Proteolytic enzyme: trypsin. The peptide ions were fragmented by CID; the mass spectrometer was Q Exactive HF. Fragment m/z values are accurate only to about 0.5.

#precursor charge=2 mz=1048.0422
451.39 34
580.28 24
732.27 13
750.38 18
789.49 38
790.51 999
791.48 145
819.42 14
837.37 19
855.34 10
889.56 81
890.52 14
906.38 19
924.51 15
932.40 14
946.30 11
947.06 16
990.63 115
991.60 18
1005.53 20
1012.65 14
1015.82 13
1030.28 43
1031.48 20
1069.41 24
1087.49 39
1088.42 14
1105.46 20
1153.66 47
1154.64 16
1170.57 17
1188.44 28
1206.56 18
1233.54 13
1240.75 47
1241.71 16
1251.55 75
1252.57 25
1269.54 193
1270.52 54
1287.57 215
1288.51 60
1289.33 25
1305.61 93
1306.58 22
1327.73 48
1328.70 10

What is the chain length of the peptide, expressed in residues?
Number of residues: 16.

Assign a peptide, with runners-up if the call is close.
1. TTYDSSLSSYTVPLEK[+304.2071] (prob. 0.99)

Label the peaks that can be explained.
- y1, 451.39
- y2, 580.28
- y4, 790.51
- y4 M+1, 791.48
- b8, 855.34
- y5, 889.56
- y5 M+1, 890.52
- y6, 990.63
- y6 M+1, 991.60
- b10-H2O, 1087.49
- b10-H2O M+1, 1088.42
- b10, 1105.46
- y7, 1153.66
- y7 M+1, 1154.64
- b11-H2O, 1188.44
- b11, 1206.56
- y8, 1240.75
- y8 M+1, 1241.71
- b12-H2O, 1287.57
- b12-H2O M+1, 1288.51
- b12, 1305.61
- b12 M+1, 1306.58
- y9, 1327.73
- y9 M+1, 1328.70